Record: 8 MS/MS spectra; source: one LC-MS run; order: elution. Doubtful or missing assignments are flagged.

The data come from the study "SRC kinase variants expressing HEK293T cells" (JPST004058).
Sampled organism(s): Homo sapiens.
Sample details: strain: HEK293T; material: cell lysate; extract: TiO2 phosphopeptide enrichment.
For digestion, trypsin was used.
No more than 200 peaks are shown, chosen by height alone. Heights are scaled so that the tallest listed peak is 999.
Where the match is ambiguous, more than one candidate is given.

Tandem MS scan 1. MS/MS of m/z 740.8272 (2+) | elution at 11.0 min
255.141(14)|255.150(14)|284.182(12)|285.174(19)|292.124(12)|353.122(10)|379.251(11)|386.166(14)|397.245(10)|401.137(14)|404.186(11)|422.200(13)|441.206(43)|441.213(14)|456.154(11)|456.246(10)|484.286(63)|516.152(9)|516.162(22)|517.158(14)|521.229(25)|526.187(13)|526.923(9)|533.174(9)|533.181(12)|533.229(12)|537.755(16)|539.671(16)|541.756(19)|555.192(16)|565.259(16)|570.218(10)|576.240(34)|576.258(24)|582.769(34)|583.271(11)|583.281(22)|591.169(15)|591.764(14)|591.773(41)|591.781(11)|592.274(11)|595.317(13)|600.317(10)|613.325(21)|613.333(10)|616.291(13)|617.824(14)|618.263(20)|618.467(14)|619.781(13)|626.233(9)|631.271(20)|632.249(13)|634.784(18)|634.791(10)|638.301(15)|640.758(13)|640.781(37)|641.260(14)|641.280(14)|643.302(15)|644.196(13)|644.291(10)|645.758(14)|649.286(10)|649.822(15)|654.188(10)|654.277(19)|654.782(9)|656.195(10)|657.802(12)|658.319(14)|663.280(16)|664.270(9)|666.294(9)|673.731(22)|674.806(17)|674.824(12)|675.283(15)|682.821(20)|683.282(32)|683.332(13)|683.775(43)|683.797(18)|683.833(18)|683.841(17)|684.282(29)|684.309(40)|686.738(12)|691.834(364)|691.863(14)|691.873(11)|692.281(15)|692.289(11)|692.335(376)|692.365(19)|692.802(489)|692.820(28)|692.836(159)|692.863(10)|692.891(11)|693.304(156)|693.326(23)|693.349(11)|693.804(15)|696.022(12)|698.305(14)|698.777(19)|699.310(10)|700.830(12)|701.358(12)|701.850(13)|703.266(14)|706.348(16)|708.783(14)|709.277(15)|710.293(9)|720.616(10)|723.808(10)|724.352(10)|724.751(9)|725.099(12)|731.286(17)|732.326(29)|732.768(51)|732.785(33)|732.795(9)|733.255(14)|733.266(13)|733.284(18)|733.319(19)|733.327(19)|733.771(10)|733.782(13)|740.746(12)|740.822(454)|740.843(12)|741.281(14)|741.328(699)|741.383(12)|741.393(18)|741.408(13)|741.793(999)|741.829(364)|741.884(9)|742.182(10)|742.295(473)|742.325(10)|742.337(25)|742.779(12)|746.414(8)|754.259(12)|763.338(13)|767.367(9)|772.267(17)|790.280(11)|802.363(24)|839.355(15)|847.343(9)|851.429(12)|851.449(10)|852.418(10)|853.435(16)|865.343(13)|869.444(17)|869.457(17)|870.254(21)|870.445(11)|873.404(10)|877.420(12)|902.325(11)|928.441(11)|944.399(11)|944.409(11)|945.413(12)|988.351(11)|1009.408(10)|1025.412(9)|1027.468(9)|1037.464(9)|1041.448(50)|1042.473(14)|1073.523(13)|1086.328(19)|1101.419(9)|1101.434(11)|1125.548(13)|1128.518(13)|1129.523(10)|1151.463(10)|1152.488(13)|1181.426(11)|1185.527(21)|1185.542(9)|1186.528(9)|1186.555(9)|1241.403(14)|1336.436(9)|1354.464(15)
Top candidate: S(ph)KGPSAAGEQEPDK 90%
Mods: phosphorylation on S1 | Elemental formula: C57H94N17O27P | Explained intensity: 22% | Backbone bonds with an ion: 5 of 13 | Observed mass: 1479.640 Da
Peaks accounted for: 255.141: b3-H3PO4+, 353.122: b3+, 616.291: y5+, 691.834: prec-H3PO4++, 740.822: prec++, 741.328: prec++ iso1, 767.367: b9-H3PO4+, 802.363: y7+, 847.343: b9-H2O+, 865.343: b9+, 873.404: y8+, 1128.518: y11+, 1129.523: y11+ iso1, 1185.527: y12+, 1186.528: y12+ iso1

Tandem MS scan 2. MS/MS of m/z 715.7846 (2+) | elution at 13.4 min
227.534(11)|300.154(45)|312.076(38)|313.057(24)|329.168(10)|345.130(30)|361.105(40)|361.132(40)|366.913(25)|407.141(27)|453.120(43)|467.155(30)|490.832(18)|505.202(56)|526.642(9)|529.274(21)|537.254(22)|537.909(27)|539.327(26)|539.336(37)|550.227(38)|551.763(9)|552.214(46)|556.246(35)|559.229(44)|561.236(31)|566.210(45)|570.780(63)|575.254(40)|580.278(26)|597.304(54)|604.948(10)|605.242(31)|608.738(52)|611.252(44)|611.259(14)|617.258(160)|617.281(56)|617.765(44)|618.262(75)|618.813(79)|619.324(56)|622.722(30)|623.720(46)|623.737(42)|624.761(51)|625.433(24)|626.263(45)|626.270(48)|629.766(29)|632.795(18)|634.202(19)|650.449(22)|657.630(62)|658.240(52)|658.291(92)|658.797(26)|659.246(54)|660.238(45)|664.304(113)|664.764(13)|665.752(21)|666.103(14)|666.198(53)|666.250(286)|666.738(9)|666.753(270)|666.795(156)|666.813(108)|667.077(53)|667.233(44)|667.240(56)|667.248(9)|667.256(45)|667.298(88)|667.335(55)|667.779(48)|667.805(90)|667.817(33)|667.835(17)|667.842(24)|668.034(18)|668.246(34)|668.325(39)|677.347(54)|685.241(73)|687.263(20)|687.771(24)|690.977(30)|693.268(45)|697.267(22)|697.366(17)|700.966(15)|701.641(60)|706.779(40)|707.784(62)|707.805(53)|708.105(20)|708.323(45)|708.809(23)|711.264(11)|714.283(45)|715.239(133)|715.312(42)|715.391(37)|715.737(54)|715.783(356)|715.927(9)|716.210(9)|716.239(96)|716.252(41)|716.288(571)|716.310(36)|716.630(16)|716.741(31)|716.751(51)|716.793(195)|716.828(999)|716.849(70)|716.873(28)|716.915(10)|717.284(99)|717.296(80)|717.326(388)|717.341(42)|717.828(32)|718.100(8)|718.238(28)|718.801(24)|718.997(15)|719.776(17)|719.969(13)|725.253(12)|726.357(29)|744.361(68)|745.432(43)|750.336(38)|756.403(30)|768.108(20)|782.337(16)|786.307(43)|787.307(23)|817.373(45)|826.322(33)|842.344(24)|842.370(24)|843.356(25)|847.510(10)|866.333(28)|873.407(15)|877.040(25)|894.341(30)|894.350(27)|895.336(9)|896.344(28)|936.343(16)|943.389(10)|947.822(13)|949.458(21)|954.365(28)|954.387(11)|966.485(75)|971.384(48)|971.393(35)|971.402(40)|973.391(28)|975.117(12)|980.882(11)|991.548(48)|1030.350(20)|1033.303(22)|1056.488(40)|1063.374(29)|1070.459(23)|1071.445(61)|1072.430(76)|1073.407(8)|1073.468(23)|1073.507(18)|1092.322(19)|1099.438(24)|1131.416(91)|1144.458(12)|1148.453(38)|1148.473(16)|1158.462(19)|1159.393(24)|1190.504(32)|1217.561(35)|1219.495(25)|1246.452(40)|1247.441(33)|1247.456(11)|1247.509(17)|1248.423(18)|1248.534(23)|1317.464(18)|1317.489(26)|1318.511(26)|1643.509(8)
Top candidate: LADC(cam)EQS(ph)PTSSR 65% / LADC(cam)EQSPTSS(ph)R 10% / LADC(cam)EQSPTS(ph)SR 10% / LADC(cam)EQSPT(ph)SSR 10%
Observed mass: 1429.555 Da
Peaks accounted for, assuming the first: 300.154: b3+, 529.274: y5-H2O+, 566.210: y9++, 623.720: y10++, 659.246: y11++, 666.795: prec-H3PO4++, 697.267: y6-NH3+, 706.779: prec-H2O++, 715.783: prec++, 744.361: y7-H3PO4+, 786.307: b7-H3PO4+, 787.307: b7-H3PO4+ iso1, 842.344: y7+, 873.407: y8-H3PO4+, 954.365: y8-NH3+, 971.384: y8+, 1071.445: b10-H3PO4+, 1131.416: y9+, 1148.453: y10-H3PO4+, 1158.462: b11-H3PO4+, 1219.495: y11-H3PO4+, 1246.452: y10+, 1247.456: y10+ iso1, 1317.489: y11+

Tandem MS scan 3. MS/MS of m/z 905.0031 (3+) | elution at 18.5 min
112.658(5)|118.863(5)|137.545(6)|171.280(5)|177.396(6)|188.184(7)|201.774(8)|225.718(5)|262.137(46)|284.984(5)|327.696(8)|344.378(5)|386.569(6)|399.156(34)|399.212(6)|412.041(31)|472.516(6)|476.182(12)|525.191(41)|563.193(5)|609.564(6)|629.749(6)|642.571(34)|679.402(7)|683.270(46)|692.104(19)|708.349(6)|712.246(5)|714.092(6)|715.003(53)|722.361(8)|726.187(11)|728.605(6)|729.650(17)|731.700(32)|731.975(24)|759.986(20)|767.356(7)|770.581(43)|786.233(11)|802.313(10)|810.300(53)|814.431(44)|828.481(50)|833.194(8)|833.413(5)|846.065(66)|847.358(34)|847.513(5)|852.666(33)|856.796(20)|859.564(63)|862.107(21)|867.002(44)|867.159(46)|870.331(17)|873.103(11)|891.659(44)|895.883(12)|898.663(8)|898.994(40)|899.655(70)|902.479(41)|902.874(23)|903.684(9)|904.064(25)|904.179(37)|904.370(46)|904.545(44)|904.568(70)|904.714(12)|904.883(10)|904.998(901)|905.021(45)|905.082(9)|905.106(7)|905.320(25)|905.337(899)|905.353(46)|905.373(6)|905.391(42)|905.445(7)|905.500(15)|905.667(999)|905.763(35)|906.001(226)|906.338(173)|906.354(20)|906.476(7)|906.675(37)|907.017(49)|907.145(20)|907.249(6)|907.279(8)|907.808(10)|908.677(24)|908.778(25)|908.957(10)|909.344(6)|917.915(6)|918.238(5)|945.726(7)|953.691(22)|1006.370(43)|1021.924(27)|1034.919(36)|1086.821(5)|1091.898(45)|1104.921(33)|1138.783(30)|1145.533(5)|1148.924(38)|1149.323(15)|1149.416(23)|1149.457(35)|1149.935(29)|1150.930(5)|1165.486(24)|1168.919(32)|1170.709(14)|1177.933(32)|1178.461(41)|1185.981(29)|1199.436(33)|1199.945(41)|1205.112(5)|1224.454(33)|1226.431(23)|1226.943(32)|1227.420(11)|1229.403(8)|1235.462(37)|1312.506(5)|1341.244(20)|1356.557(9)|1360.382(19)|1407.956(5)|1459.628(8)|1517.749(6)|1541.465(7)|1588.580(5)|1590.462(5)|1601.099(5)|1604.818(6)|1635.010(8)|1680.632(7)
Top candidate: DEATDGGGDNKEGEDS(ph)SVIHY(ph)DDK 30% / DEAT(ph)DGGGDNKEGEDSSVIHY(ph)DDK 30% / DEATDGGGDNKEGEDSS(ph)VIHY(ph)DDK 25%
Observed mass: 2711.987 Da
Peaks accounted for, assuming the first: 262.137: y2+, 399.156: b4-H2O+, 870.331: y6+, 898.994: prec-H2O+++, 904.998: prec+++, 1148.924: y20++, 1149.416: y20++ iso1, 1168.919: b21++, 1185.981: y22-H3PO4++, 1199.436: y21++, 1199.945: y21++ iso1, 1226.431: b22++, 1226.943: b22++ iso1

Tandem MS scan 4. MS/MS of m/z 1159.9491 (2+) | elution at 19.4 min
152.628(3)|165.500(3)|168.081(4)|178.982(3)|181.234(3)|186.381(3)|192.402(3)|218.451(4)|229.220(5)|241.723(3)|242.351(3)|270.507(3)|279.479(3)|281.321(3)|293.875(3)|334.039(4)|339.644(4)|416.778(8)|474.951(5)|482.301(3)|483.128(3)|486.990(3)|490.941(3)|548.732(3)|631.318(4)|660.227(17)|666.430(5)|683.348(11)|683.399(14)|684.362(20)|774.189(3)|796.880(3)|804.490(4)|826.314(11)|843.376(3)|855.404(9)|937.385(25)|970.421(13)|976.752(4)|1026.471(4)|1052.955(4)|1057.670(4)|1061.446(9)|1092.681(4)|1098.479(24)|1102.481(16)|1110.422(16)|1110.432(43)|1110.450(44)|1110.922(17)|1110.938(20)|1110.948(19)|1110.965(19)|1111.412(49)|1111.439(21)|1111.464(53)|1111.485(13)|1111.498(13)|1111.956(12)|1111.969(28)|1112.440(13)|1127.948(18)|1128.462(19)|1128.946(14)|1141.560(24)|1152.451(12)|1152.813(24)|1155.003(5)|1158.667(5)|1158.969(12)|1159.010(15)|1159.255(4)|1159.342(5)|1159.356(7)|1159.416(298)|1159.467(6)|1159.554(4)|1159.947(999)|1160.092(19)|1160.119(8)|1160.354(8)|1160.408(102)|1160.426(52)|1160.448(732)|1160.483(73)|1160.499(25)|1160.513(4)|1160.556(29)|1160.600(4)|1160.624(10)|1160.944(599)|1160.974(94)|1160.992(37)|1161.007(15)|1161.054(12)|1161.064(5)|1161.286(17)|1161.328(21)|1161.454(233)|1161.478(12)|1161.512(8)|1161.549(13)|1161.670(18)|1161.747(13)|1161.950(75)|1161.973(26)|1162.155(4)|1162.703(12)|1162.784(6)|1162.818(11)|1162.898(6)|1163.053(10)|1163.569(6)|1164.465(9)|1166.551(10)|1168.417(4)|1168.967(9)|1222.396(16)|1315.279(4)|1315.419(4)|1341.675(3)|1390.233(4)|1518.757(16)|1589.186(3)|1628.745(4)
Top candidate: M(ox)REDYDS(ph)VEQDGDEPGPQR 85% / something unlisted 15%
Mods: oxidation on M1 and phosphorylation on S7 | Elemental formula: C89H136N27O42PS | Explained intensity: 24% | Backbone bonds with an ion: 5 of 18 | Observed mass: 2317.884 Da
Peaks accounted for: 683.348: y6+, 826.314: b6+, 855.404: y8+, 970.421: y9+, 1098.479: y10+, 1110.965: prec-H3PO4++, 1127.948: prec-CH4SO++, 1159.947: prec++

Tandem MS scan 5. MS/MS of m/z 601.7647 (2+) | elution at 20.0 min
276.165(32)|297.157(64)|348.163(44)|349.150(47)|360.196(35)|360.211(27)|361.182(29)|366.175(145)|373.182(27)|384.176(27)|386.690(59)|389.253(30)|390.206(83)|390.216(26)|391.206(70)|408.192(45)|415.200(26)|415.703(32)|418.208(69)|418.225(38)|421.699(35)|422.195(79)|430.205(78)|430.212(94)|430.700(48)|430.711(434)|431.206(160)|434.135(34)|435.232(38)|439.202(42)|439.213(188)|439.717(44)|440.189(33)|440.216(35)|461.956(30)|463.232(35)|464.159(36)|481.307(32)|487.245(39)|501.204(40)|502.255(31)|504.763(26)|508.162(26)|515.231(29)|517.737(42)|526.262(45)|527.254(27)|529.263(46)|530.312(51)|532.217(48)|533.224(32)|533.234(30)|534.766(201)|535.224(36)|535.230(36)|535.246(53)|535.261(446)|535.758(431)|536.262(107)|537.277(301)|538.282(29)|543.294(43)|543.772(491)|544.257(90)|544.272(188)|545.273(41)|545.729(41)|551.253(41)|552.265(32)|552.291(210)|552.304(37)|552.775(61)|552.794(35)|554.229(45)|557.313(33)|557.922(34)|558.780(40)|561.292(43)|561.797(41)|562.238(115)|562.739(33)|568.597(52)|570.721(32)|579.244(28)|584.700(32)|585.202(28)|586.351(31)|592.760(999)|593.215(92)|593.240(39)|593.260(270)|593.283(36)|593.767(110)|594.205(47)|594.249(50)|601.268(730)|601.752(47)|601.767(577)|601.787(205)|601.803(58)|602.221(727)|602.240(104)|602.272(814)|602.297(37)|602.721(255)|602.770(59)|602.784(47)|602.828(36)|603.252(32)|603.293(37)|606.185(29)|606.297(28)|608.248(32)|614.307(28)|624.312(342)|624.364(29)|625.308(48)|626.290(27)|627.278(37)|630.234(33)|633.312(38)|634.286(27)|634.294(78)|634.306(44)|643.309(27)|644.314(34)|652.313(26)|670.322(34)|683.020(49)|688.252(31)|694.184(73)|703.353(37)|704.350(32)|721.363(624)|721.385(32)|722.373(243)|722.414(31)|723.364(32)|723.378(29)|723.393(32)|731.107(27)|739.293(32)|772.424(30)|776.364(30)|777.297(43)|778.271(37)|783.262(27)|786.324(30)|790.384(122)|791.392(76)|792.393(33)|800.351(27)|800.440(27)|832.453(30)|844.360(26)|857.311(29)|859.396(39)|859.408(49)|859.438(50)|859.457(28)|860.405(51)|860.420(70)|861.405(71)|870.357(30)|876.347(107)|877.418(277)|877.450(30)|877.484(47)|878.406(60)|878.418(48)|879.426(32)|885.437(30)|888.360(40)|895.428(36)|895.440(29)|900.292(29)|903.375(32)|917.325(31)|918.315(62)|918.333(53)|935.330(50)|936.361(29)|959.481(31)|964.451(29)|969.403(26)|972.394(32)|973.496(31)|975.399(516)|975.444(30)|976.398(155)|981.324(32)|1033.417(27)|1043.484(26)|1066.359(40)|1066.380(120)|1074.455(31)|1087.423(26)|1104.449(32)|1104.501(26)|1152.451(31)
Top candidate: QVSS(ph)PSFTNR 99%
Mods: phosphorylation on S4 | Elemental formula: C47H76N15O20P | Explained intensity: 30% | Backbone bonds with an ion: 7 of 9 | Observed mass: 1201.515 Da
Peaks accounted for: 297.157: b3-H2O+, 361.182: y6++, 373.182: y3-NH3+, 390.206: y3+, 439.213: y8-H3PO4++, 439.717: y8-H3PO4++ iso1, 440.216: y8-H3PO4++ iso2, 464.159: b4-H2O+, 537.277: y4+, 538.282: y4+ iso1, 552.775: prec-H3PO4++, 592.760: prec-H2O++, 593.240: prec-NH3++, 593.260: prec-H2O++ iso1, 593.767: prec-H2O++ iso2, 601.767: prec++, 606.297: y5-H2O+, 624.312: y5+, 703.353: y6-H2O+, 704.350: y6-H2O+ iso1, 721.363: y6+, 790.384: y7-H3PO4+, 791.392: y7-H3PO4+ iso1, 792.393: y7-H3PO4+ iso2, 870.357: y7-H2O+, 877.418: y8-H3PO4+, 888.360: y7+, 975.399: y8+, 976.398: y8+ iso1, 1074.455: y9+

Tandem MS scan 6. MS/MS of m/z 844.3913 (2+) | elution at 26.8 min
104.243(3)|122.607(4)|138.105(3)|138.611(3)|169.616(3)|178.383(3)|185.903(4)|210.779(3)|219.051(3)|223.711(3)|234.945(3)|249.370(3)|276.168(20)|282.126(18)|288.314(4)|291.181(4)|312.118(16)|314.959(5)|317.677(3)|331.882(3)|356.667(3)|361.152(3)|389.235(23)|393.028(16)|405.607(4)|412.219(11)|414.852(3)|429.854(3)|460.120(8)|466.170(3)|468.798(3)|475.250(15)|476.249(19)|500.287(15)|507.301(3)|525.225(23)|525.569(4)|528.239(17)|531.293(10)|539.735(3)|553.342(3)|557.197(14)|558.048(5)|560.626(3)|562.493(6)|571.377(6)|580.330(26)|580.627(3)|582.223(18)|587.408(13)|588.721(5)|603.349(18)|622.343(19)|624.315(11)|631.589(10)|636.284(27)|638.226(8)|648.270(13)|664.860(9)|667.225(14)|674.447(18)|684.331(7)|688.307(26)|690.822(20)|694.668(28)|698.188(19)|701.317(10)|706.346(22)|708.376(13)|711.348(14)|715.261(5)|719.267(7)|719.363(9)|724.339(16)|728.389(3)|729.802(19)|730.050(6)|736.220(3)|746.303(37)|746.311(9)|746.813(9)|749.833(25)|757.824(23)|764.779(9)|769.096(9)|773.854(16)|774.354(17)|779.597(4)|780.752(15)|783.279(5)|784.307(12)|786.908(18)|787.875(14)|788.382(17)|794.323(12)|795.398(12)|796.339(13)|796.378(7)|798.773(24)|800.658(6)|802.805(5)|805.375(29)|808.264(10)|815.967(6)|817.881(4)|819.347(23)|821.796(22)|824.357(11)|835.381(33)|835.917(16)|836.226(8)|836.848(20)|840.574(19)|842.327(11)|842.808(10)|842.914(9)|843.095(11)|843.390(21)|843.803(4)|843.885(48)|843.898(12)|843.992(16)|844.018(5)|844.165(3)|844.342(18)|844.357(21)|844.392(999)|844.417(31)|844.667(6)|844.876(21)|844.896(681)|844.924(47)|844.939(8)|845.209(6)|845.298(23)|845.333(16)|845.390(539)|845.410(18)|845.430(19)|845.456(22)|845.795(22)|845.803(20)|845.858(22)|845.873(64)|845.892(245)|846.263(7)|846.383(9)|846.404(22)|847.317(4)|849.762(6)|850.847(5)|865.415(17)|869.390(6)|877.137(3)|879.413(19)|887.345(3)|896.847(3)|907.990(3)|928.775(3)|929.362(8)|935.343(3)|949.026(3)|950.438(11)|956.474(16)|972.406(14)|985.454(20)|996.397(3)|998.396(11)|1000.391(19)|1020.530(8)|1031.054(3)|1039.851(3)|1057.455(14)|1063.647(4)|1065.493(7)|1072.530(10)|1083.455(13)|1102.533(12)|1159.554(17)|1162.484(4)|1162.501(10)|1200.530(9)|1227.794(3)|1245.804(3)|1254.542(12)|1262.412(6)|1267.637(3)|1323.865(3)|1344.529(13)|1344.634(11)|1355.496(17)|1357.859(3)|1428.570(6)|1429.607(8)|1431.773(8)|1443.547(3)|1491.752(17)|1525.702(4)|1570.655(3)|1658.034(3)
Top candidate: KFSAHY(ph)DAVEAELK 85% / something unlisted 15%
Mods: phosphorylation on Y6 | Elemental formula: C73H111N18O26P | Explained intensity: 3% | Backbone bonds with an ion: 6 of 13 | Observed mass: 1686.768 Da
Peaks accounted for: 276.168: b2+, 389.235: y3+, 795.398: prec-H3PO4++, 835.381: prec-H2O++, 929.362: b7+, 1000.391: b8+, 1254.542: y10+, 1428.570: b12+

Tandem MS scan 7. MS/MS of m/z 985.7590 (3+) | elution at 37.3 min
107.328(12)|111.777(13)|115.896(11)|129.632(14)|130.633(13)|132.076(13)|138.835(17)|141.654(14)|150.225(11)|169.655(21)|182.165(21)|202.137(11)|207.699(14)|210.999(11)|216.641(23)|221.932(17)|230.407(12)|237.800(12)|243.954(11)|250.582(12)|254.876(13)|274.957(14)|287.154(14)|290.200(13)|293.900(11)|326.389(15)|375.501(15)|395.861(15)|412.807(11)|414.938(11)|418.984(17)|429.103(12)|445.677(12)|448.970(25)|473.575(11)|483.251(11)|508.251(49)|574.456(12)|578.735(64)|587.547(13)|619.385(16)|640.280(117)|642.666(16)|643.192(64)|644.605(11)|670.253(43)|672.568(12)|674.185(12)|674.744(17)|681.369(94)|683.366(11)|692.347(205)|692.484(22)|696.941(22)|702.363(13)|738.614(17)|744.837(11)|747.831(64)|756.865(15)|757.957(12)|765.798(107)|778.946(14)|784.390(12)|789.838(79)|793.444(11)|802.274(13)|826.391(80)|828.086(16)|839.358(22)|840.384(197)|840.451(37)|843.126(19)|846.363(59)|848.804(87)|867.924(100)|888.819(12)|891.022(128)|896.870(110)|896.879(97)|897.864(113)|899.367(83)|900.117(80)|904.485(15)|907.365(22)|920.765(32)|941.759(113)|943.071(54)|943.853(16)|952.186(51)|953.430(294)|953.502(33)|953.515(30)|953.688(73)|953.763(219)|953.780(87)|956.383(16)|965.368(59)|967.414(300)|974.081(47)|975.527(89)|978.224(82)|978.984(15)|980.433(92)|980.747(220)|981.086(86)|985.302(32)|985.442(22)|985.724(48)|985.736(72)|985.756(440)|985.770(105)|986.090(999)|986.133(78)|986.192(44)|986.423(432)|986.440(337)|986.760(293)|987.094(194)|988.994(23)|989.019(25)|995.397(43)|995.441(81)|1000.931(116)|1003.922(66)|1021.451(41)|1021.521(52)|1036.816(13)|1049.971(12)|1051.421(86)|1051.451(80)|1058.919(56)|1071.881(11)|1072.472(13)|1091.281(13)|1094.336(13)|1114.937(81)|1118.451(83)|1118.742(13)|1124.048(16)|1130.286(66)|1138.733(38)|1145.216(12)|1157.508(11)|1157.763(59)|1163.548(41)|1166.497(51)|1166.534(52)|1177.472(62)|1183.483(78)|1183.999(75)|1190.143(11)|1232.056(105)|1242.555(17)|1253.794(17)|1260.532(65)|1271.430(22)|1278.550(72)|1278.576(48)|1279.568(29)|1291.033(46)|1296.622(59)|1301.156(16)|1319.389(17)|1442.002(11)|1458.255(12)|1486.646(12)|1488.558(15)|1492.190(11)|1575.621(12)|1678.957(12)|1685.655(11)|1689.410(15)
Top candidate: EQHLSENEPVDTNS(ph)DNNLFTDTDLK 70% / EQHLSENEPVDT(ph)NSDNNLFTDTDLK 15%
Observed mass: 2954.255 Da
Peaks accounted for, assuming the first: 287.154: y5-H2O++, 508.251: b4+, 692.347: y6+, 839.358: y14++, 896.870: y15++, 967.414: b8+, 985.756: prec+++, 986.090: prec+++ iso1, 986.423: prec+++ iso2, 986.760: prec+++ iso3, 1058.919: b18++, 1163.548: b10+, 1232.056: y22-H3PO4++, 1260.532: b11-H2O+, 1278.550: b11+, 1278.576: y11-NH3+, 1279.568: y11-NH3+ iso1, 1291.033: b22++

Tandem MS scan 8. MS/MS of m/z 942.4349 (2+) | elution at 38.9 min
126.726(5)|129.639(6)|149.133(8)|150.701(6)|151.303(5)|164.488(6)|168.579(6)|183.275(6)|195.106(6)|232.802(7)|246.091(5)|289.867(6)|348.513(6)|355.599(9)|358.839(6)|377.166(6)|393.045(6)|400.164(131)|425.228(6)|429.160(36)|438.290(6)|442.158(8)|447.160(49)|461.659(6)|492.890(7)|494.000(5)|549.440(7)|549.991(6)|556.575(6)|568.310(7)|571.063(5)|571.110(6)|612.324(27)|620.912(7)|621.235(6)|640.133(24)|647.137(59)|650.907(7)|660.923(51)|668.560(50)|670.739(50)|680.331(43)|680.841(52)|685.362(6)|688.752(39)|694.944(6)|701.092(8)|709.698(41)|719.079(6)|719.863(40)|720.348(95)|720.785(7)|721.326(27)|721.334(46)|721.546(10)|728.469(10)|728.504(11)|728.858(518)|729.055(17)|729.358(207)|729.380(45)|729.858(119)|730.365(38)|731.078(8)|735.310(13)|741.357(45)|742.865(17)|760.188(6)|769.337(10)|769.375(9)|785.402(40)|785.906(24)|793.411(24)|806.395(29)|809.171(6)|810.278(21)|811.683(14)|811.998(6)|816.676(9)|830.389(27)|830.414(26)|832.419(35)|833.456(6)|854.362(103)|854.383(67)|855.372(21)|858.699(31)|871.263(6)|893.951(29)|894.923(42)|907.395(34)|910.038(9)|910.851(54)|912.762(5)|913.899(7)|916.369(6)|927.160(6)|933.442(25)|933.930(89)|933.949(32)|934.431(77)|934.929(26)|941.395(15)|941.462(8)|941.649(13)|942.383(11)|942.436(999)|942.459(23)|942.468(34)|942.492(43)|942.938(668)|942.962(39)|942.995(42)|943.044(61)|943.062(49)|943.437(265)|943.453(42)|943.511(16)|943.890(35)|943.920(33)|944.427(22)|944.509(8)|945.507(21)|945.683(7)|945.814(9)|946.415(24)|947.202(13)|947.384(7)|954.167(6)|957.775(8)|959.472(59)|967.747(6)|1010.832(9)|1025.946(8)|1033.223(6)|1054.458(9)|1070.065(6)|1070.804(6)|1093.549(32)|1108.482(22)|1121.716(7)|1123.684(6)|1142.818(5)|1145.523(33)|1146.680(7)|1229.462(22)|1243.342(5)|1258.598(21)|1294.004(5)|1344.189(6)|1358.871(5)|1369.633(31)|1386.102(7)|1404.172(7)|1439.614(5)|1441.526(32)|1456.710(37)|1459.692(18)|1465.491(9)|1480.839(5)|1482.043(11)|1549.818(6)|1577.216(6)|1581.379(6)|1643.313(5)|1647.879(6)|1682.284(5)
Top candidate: Y(ph)AIPTIDAEAY(ph)AIGKK 99%
Mods: phosphorylation on Y1 and phosphorylation on Y11 | Elemental formula: C80H128N18O30P2 | Explained intensity: 47% | Backbone bonds with an ion: 8 of 15 | Observed mass: 1882.855 Da
Peaks accounted for: 400.164: a3+, 680.331: y12++, 719.863: y13-H2O++, 720.348: y13-NH3++, 721.334: b6-H2O+, 728.858: y13++, 729.358: y13++ iso1, 729.858: y13++ iso2, 730.365: y13++ iso3, 785.402: y14++, 785.906: y14++ iso1, 830.414: y7+, 854.362: b7+, 855.372: b7+ iso1, 907.395: b8-H2O+, 933.442: prec-H2O++, 933.930: prec-NH3++, 933.949: prec-H2O++ iso1, 934.431: prec-NH3++ iso1, 934.929: prec-NH3++ iso2, 942.436: prec++, 959.472: y8+, 1054.458: b9+, 1145.523: y10+, 1258.598: y11+, 1456.710: y13+